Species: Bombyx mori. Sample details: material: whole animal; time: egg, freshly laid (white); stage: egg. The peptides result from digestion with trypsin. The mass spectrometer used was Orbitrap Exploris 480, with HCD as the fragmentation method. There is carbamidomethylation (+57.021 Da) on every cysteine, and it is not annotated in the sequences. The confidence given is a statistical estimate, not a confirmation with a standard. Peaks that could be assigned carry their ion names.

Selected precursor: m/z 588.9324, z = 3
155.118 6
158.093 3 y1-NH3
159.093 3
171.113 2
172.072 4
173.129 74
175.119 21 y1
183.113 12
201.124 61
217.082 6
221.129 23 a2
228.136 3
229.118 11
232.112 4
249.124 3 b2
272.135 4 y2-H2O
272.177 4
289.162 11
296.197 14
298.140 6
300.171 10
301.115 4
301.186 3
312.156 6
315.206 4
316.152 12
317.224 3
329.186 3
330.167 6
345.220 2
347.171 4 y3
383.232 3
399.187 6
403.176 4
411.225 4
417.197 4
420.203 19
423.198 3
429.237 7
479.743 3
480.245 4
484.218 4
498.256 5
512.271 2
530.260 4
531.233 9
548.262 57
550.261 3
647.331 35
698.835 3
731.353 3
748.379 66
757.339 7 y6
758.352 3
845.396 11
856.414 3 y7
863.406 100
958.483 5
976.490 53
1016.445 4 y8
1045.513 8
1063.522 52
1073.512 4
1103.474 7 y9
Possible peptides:
1. TFGNELSCVCLHGDR	90%
Molecular formula: C72H113N23O25S2
Monoisotopic mass: 1763.7719 Da
Share of listed intensity explained: 9%
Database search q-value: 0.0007
From protein: ATP-dependent RNA helicase (A0A8R2QYR7)
Protein positions: 523-537
Precursor neutral mass: 1763.775 Da
Order not fixed by the main ion series: T1-F2, G3-L6, C10-H12, G13-D14
Further peaks fit a co-eluting peptide: LSLDTVQMNR [z=2] - 201.124 -> b2 | 289.162 -> y2 | 420.203 -> y3 | 429.237 -> b4 | 548.262 -> y4 | 647.331 -> y5 | 748.379 -> y6 | 863.406 -> y7 | 976.490 -> y8 | 1063.522 -> y9